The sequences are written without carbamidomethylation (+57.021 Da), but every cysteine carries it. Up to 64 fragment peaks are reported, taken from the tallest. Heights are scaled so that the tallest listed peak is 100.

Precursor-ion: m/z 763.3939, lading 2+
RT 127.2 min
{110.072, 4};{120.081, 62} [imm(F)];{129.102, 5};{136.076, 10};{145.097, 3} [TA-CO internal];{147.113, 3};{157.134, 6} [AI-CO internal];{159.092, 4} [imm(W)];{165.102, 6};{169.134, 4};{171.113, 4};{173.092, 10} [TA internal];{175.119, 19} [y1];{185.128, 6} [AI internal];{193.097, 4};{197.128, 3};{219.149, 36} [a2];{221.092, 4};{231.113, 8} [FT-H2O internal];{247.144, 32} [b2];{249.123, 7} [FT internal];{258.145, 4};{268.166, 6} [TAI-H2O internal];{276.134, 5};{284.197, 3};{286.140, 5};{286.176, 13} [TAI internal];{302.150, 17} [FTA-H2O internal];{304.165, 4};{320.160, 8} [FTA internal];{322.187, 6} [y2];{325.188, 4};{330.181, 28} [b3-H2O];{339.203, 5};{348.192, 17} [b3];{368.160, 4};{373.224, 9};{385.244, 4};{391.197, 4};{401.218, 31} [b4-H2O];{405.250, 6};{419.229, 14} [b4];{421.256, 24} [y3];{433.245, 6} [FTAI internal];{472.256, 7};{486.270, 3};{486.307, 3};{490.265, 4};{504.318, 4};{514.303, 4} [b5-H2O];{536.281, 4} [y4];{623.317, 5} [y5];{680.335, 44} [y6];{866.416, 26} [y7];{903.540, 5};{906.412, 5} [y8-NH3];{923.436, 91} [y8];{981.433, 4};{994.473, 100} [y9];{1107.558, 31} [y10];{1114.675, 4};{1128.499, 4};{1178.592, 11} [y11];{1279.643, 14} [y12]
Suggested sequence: VFTAIAGWGSDVFR
Confidence in the match: confident, 99%
Modifications: none | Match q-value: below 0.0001 | Protein: Aquaporin 7 (AQP7, E6ZG26) | Position in protein: 234-247 | Neutral mass: 1524.773 Da | Residues whose order the peaks leave open: V1-F2

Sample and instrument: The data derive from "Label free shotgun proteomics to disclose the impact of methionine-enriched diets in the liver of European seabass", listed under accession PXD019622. Material from Dicentrarchus labrax was analysed. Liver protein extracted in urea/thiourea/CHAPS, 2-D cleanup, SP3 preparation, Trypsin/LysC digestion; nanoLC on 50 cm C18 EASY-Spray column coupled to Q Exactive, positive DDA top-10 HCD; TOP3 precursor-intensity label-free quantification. Experimental condition: material: liver; time: 85 days of feeding. Digested with trypsin. MS instrument: Q Exactive.